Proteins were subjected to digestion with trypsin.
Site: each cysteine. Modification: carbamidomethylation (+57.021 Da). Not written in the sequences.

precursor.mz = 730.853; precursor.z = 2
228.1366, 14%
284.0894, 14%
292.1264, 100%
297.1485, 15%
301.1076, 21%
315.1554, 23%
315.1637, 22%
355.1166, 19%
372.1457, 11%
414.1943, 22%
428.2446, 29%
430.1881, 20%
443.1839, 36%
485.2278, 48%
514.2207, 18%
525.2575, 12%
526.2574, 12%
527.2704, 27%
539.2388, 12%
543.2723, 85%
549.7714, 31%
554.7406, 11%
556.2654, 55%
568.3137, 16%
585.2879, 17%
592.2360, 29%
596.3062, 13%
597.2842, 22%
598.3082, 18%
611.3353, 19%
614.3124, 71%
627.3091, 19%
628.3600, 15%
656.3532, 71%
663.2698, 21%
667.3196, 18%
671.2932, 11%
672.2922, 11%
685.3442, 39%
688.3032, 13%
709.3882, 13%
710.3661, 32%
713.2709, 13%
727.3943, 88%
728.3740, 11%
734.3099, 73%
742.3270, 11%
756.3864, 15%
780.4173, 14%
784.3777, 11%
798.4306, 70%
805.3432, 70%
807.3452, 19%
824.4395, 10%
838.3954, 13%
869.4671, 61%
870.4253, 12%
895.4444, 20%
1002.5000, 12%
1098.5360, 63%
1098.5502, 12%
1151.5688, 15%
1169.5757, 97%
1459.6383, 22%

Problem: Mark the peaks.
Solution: 292.1264: y2 | 592.2360: y5 | 663.2698: y6 | 734.3099: y7 | 805.3432: y8 | 315.1637: b3 | 428.2446: b4 | 543.2723: b5 | 656.3532: b6 | 727.3943: b7 | 798.4306: b8 | 869.4671: b9 | 1098.5360: b11 | 1169.5757: b12 | 525.2575: b5-H2O | 709.3882: b7-H2O | 710.3661: b7-NH3 | 780.4173: b8-H2O | 1151.5688: b12-H2O | 628.3600: a6 | 414.1943: NDAI internal | 430.1881: SNID internal

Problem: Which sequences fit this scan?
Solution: ISNIDLAAANDAIC - very high

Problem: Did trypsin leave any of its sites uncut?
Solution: The peptide contains none.

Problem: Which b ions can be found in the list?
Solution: b3, b4, b5, b6, b7, b8, b9, b11 and b12.

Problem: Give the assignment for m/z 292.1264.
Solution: At m/z 292.1264 the ion is y2, which denotes the last 2 residues (IC), charge 1+.